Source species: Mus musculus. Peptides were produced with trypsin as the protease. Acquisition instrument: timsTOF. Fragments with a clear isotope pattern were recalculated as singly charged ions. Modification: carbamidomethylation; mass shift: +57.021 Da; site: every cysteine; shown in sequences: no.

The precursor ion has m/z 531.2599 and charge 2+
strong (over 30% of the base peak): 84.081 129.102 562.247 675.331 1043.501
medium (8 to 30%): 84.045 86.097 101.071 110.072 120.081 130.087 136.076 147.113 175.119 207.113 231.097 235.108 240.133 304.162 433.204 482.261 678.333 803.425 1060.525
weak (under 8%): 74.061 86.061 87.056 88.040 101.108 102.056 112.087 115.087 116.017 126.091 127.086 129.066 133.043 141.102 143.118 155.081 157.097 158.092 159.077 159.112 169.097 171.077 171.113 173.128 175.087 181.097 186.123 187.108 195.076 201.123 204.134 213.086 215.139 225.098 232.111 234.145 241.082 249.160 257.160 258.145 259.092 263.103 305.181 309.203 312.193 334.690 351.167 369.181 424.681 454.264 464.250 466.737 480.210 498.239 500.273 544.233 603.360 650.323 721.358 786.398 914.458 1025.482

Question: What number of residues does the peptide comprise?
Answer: Length: 8 residues.

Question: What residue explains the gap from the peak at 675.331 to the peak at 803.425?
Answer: A difference of 128.094 is observed; it matches lysine (K), residue mass 128.095.

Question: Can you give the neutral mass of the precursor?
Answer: 1060.505 Da, where the mass equals 2 times (m/z − 1.00728).

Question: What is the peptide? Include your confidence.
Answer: EEKLEEER [99%]

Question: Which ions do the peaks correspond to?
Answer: {"y1+ +R": 175.119, "y2+ +E": 304.162, "y3+ +E": 433.204, "y4+ +E": 562.247, "y5+ +L": 675.331, "y6+ +K": 803.425, "y7++ +E": 466.737, "b2+ +EE": 259.092, "b4+ +KL": 500.273, "y1-NH3+": 158.092, "y4-H2O+": 544.233, "y6-NH3+": 786.398, "y7-H2O+": 914.458, "b2-H2O+": 241.082, "b3-H2O+": 369.181, "b4-H2O+": 482.261, "a1+": 102.056, "a2+": 231.097, "imm. E-H2O": 84.045, "imm. K-NH3": 84.081, "imm. L/I": 86.097, "imm. K": 101.108, "imm. R-NH3": 112.087}

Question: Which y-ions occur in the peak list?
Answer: y1, y2, y3, y4, y5, y6 and y7.

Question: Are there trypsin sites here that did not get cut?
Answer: Missed cleavage count: 1; located after K3.

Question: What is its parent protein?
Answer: Melanoma inhibitory activity protein 2 (Mia2, Q91ZV0), residues 746 to 753.